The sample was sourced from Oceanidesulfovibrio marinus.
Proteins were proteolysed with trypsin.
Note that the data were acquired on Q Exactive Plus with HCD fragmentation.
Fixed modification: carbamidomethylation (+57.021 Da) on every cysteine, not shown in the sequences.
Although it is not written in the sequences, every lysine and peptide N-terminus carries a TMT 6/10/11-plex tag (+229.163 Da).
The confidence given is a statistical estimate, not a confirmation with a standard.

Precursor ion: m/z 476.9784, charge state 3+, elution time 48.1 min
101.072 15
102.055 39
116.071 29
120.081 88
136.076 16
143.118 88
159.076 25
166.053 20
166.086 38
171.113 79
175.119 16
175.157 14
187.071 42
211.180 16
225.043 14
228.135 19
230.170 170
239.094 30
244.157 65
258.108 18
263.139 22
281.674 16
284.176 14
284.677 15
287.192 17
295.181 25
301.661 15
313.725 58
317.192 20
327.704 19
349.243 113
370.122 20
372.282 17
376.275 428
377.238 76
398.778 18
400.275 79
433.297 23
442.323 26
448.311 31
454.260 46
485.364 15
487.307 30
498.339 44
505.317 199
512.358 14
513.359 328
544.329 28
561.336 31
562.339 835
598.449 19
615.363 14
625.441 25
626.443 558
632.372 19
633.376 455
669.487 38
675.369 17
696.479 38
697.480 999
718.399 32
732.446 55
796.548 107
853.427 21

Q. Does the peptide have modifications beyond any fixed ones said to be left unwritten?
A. No modification to report.

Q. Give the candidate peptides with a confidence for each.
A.
- GLLLAVAGEK: 0.99

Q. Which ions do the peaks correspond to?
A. 102.055 (immonium E), 143.118 (AV-CO internal), 159.076 (GE-CO internal), 171.113 (AV internal), 187.071 (GE internal), 228.135 (VAG internal), 230.170 (tag ion), 244.157 (y2-H2O++), 258.108 (AGE internal), 281.674 (y3++), 287.192 (b1), 317.192 (y4++), 372.282 (a2), 376.275 (y1), 400.275 (b2), 485.364 (a3), 487.307 (y2-H2O), 505.317 (y2), 513.359 (b3), 544.329 (y3-H2O), 562.339 (y3), 598.449 (a4), 615.363 (y4-H2O), 626.443 (b4), 633.376 (y4), 669.487 (a5), 697.480 (b5), 732.446 (y5), 796.548 (b6)

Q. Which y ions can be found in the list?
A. y1, y2, y3, y4 and y5.

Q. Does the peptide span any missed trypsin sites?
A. It has none.